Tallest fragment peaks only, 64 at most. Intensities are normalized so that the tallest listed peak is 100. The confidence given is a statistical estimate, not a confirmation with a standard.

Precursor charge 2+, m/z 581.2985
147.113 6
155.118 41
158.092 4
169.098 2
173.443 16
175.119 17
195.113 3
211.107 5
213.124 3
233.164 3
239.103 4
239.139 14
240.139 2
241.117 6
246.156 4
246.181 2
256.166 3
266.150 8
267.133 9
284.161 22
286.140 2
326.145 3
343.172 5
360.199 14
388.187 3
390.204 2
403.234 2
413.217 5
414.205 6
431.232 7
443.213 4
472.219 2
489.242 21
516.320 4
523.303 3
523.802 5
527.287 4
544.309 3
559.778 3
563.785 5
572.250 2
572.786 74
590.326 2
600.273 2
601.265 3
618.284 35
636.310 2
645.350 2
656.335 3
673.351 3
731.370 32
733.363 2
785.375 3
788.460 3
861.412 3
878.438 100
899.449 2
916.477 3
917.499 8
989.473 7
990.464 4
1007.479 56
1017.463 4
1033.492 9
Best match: [Delta:H(2)C(2)]-KEFIEENAR - high, 90%
Mass error: -0.1 ppm
Order not shown by the fragments: none
Ion assignments:
147.113 6 unknown
155.118 41 b1+
158.092 4 y1-NH3+
169.098 2 unknown
173.443 16 unknown
175.119 17 y1+
195.113 3 unknown
211.107 5 unknown
213.124 3 unknown
233.164 3 unknown
239.103 4 unknown
239.139 14 unknown
240.139 2 unknown
241.117 6 unknown
246.156 4 y2+
246.181 2 unknown
256.166 3 a2+
266.150 8 b2-H2O+
267.133 9 b2-NH3+
284.161 22 b2+
286.140 2 unknown
326.145 3 unknown
343.172 5 y3-NH3+
360.199 14 y3+
388.187 3 unknown
390.204 2 internal EFI
403.234 2 a3+
413.217 5 b3-H2O+
414.205 6 b3-NH3+
431.232 7 b3+
443.213 4 unknown
472.219 2 y4-NH3+
489.242 21 y4+
516.320 4 a4+
523.303 3 unknown
523.802 5 unknown
527.287 4 b4-NH3+
544.309 3 b4+
559.778 3 unknown
563.785 5 unknown
572.250 2 unknown
572.786 74 parent-NH3++
590.326 2 unknown
600.273 2 y5-H2O+
601.265 3 unknown
618.284 35 y5+
636.310 2 unknown
645.350 2 unknown
656.335 3 b5-NH3+
673.351 3 b5+
731.370 32 y6+
733.363 2 unknown
785.375 3 b6-NH3+
788.460 3 unknown
861.412 3 y7-NH3+
878.438 100 y7+
899.449 2 unknown
916.477 3 unknown
917.499 8 unknown
989.473 7 y8-H2O+
990.464 4 unknown
1007.479 56 y8+
1017.463 4 unknown
1033.492 9 unknown

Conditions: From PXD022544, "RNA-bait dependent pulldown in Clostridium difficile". The sample under study is from Clostridioides difficile 630. The sample: strain: 630; material: cell lysate; extract: RNA-bait pull-down eluate (streptavidin beads). The protease used was trypsin. Instrument: Orbitrap Fusion (fragmentation by HCD).